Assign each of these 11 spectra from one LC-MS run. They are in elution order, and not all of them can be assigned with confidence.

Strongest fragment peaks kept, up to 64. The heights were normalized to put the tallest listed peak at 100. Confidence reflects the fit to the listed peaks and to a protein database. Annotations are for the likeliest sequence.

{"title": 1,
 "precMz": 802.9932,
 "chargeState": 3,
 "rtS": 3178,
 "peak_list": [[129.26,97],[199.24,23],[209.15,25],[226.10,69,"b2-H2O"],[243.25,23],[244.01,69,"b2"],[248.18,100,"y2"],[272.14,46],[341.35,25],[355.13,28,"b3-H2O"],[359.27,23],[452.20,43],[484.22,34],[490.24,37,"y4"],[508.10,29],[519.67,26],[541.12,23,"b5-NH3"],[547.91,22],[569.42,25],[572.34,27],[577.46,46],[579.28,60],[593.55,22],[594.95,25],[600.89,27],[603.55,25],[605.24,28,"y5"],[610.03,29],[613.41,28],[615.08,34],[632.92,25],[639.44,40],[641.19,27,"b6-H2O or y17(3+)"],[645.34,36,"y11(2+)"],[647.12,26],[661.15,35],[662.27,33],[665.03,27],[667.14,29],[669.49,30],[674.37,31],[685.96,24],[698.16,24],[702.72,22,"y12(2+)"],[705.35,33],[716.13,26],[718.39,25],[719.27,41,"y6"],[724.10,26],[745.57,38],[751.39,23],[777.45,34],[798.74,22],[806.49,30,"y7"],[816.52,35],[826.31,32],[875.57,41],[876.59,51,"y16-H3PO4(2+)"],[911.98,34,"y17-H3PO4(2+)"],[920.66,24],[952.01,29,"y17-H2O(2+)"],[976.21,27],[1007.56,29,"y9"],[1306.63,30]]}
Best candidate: ENENATSEKDS(ph)DSNSNDLETK (0.55); ENENATSEKDSDS(ph)NSNDLETK (0.25); ENENATS(ph)EKDSDSNSNDLETK (0.10); ENENAT(ph)SEKDSDSNSNDLETK (0.05)
Localization is not certain.
Species: Saccharomyces cerevisiae
Precursor neutral mass: 2405.958 Da

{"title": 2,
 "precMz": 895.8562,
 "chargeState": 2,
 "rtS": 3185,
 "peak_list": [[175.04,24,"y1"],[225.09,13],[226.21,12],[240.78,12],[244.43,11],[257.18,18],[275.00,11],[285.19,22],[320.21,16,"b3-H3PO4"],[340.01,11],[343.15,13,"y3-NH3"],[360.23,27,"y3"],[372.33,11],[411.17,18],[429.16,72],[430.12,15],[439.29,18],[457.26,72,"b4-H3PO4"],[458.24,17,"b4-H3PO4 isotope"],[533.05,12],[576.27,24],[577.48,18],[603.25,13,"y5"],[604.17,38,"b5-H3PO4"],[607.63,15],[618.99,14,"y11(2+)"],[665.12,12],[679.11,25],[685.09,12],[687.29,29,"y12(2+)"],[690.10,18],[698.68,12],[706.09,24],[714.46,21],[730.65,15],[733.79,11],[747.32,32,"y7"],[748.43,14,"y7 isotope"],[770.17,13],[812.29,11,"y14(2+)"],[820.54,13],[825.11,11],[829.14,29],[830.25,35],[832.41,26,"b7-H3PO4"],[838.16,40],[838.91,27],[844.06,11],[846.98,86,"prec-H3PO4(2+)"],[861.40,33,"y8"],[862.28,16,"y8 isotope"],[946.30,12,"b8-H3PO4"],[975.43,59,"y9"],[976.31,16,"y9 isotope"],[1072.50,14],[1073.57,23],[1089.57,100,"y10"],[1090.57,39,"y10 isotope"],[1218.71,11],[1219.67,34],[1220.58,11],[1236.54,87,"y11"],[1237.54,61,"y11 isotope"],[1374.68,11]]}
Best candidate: S(ph)YSHFNNNGSNENAR (0.90); SYS(ph)HFNNNGSNENAR (0.10)
Localization is not certain.
Mods: phosphorylation on S1
Theoretical neutral mass: 1789.6806 Da
Precursor error: +9.7 ppm
Intensity explained: 53%
Species: Saccharomyces cerevisiae
Precursor neutral mass: 1789.698 Da

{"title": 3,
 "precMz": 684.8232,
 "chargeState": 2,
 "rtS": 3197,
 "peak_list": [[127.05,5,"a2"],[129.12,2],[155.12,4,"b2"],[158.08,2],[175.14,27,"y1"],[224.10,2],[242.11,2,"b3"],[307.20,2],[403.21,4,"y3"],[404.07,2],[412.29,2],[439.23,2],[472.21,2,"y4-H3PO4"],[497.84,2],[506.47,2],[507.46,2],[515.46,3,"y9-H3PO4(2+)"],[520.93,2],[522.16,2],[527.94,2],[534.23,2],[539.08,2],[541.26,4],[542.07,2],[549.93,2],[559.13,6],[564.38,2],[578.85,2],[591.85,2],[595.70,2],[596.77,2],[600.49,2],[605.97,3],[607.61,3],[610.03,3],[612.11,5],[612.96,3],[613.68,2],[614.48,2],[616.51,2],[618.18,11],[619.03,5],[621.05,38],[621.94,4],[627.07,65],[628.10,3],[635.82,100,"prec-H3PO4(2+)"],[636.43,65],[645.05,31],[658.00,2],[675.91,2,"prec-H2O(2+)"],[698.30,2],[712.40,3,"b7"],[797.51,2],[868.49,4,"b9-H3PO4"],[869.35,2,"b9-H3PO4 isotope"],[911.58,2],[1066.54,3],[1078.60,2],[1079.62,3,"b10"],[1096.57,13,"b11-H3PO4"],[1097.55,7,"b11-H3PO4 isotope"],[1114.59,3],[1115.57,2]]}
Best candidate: GPSTNVRSS(ph)LDR (0.70); GPSTNVRS(ph)SLDR (0.30)
Localization is not certain.
Species: Saccharomyces cerevisiae
Precursor neutral mass: 1367.632 Da

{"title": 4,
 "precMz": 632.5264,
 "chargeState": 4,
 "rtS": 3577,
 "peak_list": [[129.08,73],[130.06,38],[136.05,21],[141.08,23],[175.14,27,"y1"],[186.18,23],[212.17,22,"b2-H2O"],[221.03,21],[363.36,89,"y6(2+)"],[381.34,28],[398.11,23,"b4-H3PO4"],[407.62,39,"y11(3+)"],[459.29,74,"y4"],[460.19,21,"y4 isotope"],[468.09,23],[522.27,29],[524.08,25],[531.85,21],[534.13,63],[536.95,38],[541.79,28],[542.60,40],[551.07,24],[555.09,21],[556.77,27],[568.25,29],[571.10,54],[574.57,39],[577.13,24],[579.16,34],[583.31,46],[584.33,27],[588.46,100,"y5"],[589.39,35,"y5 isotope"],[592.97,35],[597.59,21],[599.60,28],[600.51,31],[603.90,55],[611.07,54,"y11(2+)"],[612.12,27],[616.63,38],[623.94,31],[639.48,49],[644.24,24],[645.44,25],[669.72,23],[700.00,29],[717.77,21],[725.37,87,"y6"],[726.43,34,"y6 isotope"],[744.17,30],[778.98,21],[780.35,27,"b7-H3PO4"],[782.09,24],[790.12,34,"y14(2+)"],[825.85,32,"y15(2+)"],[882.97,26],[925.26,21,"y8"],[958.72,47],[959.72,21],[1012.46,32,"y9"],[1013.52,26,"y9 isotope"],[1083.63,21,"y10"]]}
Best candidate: KTS(ph)VS(ph)TNAENDHASSLHEGNLR (0.25); KT(ph)SVS(ph)TNAENDHASSLHEGNLR (0.20); KTS(ph)VST(ph)NAENDHASSLHEGNLR (0.15); KTSVS(ph)T(ph)NAENDHASSLHEGNLR (0.15)
Localization is not certain.
Precursor neutral mass: 2526.076 Da

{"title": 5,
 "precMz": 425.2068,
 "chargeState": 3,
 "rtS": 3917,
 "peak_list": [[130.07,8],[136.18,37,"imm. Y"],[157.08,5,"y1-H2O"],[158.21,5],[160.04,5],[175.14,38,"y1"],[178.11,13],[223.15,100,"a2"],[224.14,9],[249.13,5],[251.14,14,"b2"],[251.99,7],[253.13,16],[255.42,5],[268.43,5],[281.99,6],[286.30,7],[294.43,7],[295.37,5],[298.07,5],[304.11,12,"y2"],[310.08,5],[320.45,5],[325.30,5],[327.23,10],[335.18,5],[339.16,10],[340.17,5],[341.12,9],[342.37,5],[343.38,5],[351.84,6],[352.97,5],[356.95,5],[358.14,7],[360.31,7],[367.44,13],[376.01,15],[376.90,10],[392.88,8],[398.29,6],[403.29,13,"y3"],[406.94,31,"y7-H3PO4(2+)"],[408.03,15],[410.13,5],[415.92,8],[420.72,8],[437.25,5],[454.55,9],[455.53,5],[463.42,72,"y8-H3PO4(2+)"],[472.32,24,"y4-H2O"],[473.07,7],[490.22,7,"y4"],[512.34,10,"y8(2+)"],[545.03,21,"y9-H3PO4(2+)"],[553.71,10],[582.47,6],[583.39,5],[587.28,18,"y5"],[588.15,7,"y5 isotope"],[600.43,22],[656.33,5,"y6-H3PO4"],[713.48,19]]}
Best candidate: SYLRS(ph)PSVER (0.95)
Mods: phosphorylation on S5
Theoretical neutral mass: 1272.5864 Da
Precursor error: +9.6 ppm
Intensity explained: 52%
Species: Saccharomyces cerevisiae
Precursor neutral mass: 1272.599 Da

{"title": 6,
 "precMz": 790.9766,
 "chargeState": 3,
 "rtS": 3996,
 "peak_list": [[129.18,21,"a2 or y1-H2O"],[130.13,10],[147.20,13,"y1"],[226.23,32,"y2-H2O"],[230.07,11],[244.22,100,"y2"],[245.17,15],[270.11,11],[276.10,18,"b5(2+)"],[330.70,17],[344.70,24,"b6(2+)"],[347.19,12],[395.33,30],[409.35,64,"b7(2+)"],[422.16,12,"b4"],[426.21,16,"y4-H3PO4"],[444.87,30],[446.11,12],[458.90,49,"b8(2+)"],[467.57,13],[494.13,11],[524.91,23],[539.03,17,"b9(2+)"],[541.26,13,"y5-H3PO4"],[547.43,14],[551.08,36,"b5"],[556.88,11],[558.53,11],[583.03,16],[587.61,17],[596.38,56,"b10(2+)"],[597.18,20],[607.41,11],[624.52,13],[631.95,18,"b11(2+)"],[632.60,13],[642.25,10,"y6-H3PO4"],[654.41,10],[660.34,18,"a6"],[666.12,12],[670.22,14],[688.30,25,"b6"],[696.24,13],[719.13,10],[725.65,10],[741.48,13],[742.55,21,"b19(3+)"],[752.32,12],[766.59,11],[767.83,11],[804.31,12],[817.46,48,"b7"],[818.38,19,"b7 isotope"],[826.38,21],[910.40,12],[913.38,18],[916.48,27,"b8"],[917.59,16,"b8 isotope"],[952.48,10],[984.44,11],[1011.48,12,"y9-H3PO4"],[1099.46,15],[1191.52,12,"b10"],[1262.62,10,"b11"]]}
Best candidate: VGQHEHEVC(cam)DASDS(ph)TDS(ph)IPK (0.40); VGQHEHEVC(cam)DAS(ph)DSTDS(ph)IPK (0.35); VGQHEHEVC(cam)DAS(ph)DS(ph)TDSIPK (0.10)
Localization is not certain.
Species: Saccharomyces cerevisiae
Precursor neutral mass: 2369.908 Da

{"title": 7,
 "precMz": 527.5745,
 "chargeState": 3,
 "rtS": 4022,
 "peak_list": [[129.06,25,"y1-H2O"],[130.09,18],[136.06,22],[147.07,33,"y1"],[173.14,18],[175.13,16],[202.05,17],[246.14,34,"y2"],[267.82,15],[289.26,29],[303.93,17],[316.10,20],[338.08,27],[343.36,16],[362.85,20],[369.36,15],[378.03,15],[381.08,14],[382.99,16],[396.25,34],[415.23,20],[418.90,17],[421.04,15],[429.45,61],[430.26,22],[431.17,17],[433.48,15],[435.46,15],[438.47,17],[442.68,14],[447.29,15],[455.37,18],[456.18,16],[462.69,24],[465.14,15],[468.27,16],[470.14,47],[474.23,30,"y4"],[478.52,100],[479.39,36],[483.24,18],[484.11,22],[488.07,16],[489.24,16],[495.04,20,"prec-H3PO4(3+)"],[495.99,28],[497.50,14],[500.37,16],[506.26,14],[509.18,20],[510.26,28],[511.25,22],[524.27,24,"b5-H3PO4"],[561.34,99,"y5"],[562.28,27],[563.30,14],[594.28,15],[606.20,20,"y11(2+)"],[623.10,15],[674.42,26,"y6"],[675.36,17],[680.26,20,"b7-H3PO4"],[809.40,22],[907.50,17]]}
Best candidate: S(ph)TTHDVGEISNNVK (0.50); ST(ph)THDVGEISNNVK (0.25); STT(ph)HDVGEISNNVK (0.20)
Localization is not certain.
Species: Saccharomyces cerevisiae
Precursor neutral mass: 1579.702 Da

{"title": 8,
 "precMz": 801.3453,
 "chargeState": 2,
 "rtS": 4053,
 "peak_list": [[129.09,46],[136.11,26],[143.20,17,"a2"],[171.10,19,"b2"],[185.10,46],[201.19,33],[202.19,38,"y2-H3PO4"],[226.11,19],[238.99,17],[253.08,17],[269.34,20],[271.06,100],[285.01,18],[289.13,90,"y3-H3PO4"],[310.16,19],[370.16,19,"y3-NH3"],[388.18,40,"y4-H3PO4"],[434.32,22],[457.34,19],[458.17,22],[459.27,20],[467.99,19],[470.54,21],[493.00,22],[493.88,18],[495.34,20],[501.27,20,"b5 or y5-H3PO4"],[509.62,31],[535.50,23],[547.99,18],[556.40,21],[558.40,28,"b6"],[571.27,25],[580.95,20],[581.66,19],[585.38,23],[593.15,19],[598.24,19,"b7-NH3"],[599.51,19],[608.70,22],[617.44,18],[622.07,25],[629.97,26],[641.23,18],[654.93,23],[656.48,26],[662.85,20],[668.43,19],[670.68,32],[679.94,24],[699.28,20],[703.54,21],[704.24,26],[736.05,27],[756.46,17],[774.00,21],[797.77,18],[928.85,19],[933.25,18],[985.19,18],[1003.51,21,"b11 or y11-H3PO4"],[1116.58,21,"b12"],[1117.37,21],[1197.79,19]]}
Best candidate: VADSKGGEDGSLVSS(ph)N (0.70); VADSKGGEDGSLVS(ph)SN (0.20)
Localization is not certain.
Species: Saccharomyces cerevisiae
Precursor neutral mass: 1600.676 Da

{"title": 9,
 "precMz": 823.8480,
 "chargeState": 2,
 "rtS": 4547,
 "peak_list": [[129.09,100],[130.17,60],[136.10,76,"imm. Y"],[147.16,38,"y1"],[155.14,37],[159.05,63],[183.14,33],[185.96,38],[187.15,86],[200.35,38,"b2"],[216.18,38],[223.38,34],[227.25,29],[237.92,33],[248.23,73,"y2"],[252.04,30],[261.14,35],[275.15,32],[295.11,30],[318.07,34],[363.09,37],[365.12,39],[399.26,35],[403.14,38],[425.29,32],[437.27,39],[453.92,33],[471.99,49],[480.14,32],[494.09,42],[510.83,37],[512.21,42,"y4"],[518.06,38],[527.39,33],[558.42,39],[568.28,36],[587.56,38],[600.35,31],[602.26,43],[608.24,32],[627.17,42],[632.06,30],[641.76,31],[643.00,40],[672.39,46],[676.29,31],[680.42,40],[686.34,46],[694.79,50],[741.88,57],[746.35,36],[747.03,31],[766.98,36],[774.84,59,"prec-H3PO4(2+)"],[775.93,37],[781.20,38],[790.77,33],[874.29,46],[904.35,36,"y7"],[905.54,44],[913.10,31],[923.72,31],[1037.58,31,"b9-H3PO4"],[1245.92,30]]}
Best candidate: KAS(ph)DNFNDYYTTK (0.98)
Mods: phosphorylation on S3
Theoretical neutral mass: 1645.6661 Da
Precursor error: +9.3 ppm
Intensity explained: 15%
Species: Saccharomyces cerevisiae
Precursor neutral mass: 1645.681 Da

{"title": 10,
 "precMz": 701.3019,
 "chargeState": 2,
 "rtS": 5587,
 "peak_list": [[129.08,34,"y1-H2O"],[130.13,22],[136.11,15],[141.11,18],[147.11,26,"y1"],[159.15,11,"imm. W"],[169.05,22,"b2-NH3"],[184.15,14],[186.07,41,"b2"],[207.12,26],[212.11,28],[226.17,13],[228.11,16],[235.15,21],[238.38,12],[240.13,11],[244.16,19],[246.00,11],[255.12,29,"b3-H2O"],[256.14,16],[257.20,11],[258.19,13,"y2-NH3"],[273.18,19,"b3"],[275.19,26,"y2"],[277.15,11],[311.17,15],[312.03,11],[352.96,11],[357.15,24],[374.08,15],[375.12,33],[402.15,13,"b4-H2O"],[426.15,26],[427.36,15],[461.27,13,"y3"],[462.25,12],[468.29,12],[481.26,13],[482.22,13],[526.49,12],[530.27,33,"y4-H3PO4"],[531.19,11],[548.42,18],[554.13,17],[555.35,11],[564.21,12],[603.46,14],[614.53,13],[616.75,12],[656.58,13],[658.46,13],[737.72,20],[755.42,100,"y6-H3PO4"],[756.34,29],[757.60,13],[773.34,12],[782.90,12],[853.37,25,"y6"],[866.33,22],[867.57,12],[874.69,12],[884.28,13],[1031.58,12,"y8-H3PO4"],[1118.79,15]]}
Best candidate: ANSFEPQS(ph)WQK (0.98)
Mods: phosphorylation on S8
Theoretical neutral mass: 1400.5762 Da
Precursor error: +9.3 ppm
Intensity explained: 35%
Species: Saccharomyces cerevisiae
Precursor neutral mass: 1400.589 Da

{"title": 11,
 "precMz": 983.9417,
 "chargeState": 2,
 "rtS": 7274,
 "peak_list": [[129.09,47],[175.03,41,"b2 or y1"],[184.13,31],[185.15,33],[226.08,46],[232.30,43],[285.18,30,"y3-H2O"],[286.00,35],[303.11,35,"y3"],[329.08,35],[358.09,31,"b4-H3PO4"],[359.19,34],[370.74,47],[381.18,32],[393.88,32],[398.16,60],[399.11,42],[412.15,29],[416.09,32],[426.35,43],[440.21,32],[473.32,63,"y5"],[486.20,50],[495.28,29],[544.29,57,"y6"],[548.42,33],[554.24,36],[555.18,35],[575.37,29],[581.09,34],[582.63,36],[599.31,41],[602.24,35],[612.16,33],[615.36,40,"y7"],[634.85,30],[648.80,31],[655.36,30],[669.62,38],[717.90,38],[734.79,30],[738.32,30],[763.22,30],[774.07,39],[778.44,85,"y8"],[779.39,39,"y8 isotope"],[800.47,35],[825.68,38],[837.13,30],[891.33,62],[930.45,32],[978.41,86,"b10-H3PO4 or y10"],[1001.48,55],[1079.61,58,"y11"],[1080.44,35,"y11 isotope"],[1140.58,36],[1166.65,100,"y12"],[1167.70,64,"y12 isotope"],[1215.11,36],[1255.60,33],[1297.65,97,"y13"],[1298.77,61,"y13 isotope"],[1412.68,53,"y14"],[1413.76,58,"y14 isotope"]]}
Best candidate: SSS(ph)NVDMSTSLYAAGLAGR (0.45); SS(ph)SNVDMSTSLYAAGLAGR (0.35); S(ph)SSNVDMSTSLYAAGLAGR (0.15)
Localization is not certain.
Species: Saccharomyces cerevisiae
Precursor neutral mass: 1965.869 Da

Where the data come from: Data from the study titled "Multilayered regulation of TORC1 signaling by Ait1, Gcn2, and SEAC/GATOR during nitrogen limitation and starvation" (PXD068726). The origin of the sample is Saccharomyces cerevisiae. Cleavage enzyme: trypsin. Instrument = Orbitrap Fusion Lumos. Low-resolution MS/MS; allow 0.5 m/z on fragment masses.